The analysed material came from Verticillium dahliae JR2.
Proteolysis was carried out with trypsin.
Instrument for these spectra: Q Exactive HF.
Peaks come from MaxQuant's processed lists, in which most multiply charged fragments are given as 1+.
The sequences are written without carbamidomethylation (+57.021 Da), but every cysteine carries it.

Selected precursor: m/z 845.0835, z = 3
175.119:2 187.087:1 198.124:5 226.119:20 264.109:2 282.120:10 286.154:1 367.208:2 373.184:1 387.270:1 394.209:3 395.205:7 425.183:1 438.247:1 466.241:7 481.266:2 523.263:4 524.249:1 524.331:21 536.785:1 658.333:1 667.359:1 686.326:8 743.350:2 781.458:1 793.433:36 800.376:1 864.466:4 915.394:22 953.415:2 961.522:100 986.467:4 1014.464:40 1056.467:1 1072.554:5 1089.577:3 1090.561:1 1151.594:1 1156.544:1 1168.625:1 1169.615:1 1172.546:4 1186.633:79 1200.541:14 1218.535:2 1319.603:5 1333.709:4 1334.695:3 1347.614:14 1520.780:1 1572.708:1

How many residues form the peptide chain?
Its length is 24 residues.

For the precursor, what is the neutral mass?
2532.229 Da. Working: subtract the proton mass 1.00728 from the m/z, then multiply by 3.

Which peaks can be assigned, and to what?
175.119 [y1]; 198.124 [int PQ-CO]; 226.119 [int PQ]; 264.109 [b3-H2O]; 282.120 [b3]; 286.154 [int VW]; 367.208 [a4]; 387.270 [y3]; 394.209 [int PQPA]; 395.205 [b4]; 438.247 [a5]; 466.241 [b5]; 481.266 [y9(2+)]; 523.263 [b6]; 524.331 [y4]; 536.785 [y10-NH3(2+)]; 658.333 [a7]; 667.359 [y12(2+)]; 686.326 [b7]; 743.350 [b8]; 793.433 [y7]; 800.376 [b9]; 864.466 [y8]; 915.394 [b10]; 961.522 [y9]; 986.467 [a11]; 1014.464 [b11]; 1072.554 [y10-NH3]; 1089.577 [y10]; 1168.625 [y11-H2O]; 1169.615 [y11-NH3]; 1172.546 [a12]; 1186.633 [y11]; 1200.541 [b12]; 1333.709 [y12]; 1347.614 [b13]; 1572.708 [b15]

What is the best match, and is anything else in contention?
SGHLAGYGGDVWFPQPAPGDHVLR, near certain, 99%

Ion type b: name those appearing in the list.
b3, b4, b5, b6, b7, b8, b9, b10, b11, b12, b13 and b15.

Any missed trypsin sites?
None.

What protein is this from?
Formate dehydrogenase (BJF96_g1329, A0AA44WQ41), residues 274 to 297 (other genes whose proteins hold it: 1).